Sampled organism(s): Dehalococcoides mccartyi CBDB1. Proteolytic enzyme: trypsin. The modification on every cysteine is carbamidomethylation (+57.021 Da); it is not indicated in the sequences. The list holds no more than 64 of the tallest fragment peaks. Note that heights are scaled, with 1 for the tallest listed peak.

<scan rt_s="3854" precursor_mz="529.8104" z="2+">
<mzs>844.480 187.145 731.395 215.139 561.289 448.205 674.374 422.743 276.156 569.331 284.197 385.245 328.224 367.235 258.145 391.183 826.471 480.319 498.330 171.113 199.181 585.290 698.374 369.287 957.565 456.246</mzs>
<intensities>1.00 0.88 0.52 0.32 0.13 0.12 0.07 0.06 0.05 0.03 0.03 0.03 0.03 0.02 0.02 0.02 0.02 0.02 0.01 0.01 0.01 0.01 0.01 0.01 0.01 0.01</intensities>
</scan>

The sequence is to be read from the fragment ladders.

For the precursor at m/z 529.8104 in charge state 2+, the neutral mass is 1057.606 Da.

y-ion ladder, read starting at the C-terminus, from H2O plus a proton (19.018):
y2 276.156: +257.138 = a gap that fits E + K, or R + T (order open)
y3 391.183: +115.027 = D
y4 448.205: +57.022 = G
y5 561.289: +113.084 = L/I
y6 674.374: +113.085 = L/I
y7 731.395: +57.021 = G
y8 844.480: +113.085 = L/I
y9 957.565: +113.085 = L/I
Delta (MH+ - last y): 101.05 = T

b series, N-terminal residue first, counted from a proton (1.007):
b2 215.139: +214.132 = a gap that fits L/I + T (order open)
b3 328.224: +113.085 = L/I
b4 385.245: +57.021 = G
b5 498.330: +113.085 = L/I

What the steps support is TLLGLLGD<gap 257.138>; they leave the rest open. Leu and Ile weigh the same, so both are written L.

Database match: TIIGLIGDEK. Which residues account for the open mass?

Gap 257.138 -> EK (257.138)
The peptide's calculated mass is 1057.602 Da.

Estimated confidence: secure
Assigned peaks:
ion	m/z
y2+	276.156
y3+	391.183
y4+	448.205
y5+	561.289
y6+	674.374
y7+	731.395
y8+	844.480
y8++	422.743
y9+	957.565
b2+	215.139
b3+	328.224
b4+	385.245
b5+	498.330
y2-H2O+	258.145
y8-H2O+	826.471
b4-H2O+	367.235
b5-H2O+	480.319
a2+	187.145
int. IG	171.113
int. IIG	284.197